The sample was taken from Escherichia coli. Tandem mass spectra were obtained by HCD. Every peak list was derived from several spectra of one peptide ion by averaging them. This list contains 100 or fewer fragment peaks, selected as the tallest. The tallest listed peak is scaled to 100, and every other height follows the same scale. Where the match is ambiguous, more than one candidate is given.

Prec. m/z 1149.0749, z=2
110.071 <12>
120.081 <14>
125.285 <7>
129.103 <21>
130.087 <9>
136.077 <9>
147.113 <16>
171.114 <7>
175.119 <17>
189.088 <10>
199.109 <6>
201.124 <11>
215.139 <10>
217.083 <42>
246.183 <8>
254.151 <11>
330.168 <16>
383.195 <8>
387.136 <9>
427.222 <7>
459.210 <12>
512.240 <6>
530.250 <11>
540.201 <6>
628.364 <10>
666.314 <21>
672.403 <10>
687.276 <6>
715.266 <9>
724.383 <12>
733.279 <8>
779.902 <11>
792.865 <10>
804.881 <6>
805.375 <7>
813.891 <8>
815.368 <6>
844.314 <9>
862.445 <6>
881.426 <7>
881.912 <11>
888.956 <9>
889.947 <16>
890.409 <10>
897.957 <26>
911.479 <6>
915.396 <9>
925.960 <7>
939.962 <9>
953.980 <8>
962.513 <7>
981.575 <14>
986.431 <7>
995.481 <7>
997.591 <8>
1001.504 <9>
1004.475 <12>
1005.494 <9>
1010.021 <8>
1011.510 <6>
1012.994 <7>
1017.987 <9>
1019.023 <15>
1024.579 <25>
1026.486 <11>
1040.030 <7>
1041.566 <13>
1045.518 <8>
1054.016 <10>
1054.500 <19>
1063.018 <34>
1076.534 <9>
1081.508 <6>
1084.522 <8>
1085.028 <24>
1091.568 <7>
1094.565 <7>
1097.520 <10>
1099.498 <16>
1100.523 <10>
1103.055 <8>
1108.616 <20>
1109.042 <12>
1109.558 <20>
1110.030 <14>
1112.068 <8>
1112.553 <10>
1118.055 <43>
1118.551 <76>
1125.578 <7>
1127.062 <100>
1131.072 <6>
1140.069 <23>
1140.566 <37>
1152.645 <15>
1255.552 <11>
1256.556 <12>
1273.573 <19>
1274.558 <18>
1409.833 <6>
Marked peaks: y1 = 147.113, y2 = 246.183, y6 = 672.403, b2 = 217.083, b3 = 330.168, b4 = 459.210, b5 = 530.250, b7 = 844.314, b11 = 1256.556, b18++ = 1026.486, y1-H2O = 129.103, y1-NH3 = 130.087, y9-NH3 = 1024.579, y10-H2O = 1152.645, y16-NH3++ = 911.479, b5-H2O = 512.240, b14-NH3++ = 804.881, b18-NH3++ = 1017.987, a2 = 189.088, prec-H2O++ = 1140.069, prec-NH3++ = 1140.566, int. PTVE = 427.222, immonium F = 120.081, b14-NH3++ isotope = 805.375
Shortlist:
1. SELEAFEVALENVRPTVEVK with a potassium ion in place of a proton (+37.956 Da) (unlocalised) (strong)
Source protein: Small ribosomal subunit protein uS7 (rpsG, P02359)
Position in protein: 57-76
Organism: Escherichia coli